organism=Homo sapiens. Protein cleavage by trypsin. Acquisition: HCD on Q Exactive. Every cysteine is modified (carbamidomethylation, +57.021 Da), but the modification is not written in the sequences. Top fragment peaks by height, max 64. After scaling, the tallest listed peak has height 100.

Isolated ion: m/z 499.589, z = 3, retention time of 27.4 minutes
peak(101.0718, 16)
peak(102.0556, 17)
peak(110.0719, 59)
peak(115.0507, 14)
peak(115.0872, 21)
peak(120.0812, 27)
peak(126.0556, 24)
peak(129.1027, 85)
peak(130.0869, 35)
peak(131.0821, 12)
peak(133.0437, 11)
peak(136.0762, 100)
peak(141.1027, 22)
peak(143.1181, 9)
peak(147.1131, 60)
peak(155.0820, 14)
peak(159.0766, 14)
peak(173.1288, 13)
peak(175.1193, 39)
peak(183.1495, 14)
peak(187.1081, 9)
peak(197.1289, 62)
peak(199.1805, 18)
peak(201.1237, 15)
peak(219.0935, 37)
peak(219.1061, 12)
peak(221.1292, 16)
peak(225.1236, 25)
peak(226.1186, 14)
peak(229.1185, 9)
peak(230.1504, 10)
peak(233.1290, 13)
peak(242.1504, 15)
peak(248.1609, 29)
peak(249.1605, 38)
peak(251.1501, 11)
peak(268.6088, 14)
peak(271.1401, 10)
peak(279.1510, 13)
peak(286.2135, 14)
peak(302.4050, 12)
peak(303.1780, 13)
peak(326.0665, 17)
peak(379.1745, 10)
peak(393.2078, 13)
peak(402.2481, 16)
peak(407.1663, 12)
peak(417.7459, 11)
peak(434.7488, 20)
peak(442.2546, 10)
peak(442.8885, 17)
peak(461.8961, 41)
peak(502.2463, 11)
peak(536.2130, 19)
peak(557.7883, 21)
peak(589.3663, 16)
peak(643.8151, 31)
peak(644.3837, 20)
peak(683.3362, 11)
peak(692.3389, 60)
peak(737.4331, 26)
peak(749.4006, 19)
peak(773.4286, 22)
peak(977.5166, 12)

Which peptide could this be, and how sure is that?
1. LPGDHEVCK[GG]VTK, high

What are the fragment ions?
102.0556: immonium E, 110.0719: immonium H, 129.1027: y1-H2O+, 130.0869: y1-NH3+, 133.0437: immonium C(cam), 147.1131: y1+, 183.1495: a2+, 230.1504: y2-H2O+, 248.1609: y2+, 407.1663: internal PGDH, 461.8961: y11+++, 502.2463: b5-H2O+, 536.2130: internal PGDHE, 557.7883: y8++, 589.3663: y4+, 643.8151: y10++, 683.3362: y11-H2O++, 692.3389: y11++, 749.4006: y5+, 977.5166: y7+